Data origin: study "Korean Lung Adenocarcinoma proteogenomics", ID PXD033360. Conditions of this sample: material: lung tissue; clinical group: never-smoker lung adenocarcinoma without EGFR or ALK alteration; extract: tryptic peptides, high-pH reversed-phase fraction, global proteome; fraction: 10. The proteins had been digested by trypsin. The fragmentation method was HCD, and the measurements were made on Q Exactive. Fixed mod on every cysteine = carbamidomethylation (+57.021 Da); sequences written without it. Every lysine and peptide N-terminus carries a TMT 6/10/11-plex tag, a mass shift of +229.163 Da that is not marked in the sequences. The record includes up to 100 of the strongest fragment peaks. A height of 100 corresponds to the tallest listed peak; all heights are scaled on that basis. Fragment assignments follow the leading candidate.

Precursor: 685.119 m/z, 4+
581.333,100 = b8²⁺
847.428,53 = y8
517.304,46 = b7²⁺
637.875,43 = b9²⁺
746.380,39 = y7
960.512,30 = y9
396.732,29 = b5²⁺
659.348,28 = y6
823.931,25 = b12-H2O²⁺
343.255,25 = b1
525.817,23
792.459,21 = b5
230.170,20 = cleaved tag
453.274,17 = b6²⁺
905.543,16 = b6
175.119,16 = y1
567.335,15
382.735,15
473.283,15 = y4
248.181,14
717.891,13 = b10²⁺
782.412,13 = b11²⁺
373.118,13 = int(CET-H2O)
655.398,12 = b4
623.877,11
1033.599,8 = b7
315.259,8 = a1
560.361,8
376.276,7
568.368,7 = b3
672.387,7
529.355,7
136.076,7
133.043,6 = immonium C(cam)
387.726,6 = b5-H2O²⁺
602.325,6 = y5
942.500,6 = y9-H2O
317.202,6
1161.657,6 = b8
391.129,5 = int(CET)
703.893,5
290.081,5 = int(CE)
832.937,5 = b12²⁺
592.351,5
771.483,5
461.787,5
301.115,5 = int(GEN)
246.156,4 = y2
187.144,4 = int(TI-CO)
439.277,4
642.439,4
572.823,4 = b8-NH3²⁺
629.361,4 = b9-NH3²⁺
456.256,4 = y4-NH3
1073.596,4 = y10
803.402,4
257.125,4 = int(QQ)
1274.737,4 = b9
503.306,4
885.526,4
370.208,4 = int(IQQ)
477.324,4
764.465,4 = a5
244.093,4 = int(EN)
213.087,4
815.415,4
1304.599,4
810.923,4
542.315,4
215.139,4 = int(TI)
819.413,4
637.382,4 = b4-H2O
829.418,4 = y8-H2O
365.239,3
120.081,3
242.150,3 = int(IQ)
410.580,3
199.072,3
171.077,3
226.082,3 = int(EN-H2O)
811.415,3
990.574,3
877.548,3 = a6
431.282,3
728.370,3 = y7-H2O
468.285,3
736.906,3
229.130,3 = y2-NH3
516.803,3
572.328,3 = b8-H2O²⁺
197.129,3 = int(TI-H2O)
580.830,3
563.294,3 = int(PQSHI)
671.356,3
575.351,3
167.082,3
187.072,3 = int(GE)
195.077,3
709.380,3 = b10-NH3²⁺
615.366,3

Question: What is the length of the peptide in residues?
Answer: Its length is 22 residues.

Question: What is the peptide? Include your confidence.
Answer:
* IPQSHIQQICETILTSGENLAR (prob. 0.99)

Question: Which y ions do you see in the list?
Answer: y1, y2, y4, y5, y6, y7, y8, y9 and y10.

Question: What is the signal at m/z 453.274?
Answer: m/z 453.274 is due to b6²⁺, that is, the first 6 residues (IPQSHI), charge 2+.

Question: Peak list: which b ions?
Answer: b1, b3, b4, b5, b6, b7, b8, b9, b10, b11 and b12.

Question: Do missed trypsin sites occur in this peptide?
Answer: Zero.